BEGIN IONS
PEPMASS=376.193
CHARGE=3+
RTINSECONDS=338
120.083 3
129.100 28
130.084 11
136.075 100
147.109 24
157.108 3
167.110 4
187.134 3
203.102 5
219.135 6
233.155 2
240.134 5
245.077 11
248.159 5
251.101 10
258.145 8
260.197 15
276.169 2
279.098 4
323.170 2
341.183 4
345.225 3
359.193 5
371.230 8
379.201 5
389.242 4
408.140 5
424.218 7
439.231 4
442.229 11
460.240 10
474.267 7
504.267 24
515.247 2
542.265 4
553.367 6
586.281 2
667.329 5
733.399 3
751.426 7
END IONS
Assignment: KETTYDEIK (very high, 99%)
Modifications: none
Elemental formula: C49H79N11O19
Theoretical neutral mass: 1125.5554 Da
Intensity explained: 65%
Bond coverage: 6 of 8
Measured neutral mass: 1125.557 Da
Cleavage: one end was not made by the enzyme
Residues whose order the peaks leave open: K1-E2, I8-K9
Peak assignments:
130.084 y1-17
136.075 imm Y
203.102 internal TT
240.134 b2-18
245.077 internal DE
251.101 internal YD-28
258.145 b2
260.197 y2
279.098 internal YD
341.183 b3-18
359.193 b3
371.230 y3-18
389.242 y3
408.140 internal YDE
442.229 b4-18
460.240 b4
504.267 y4
667.329 y5

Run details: Protease for the digest: trypsin.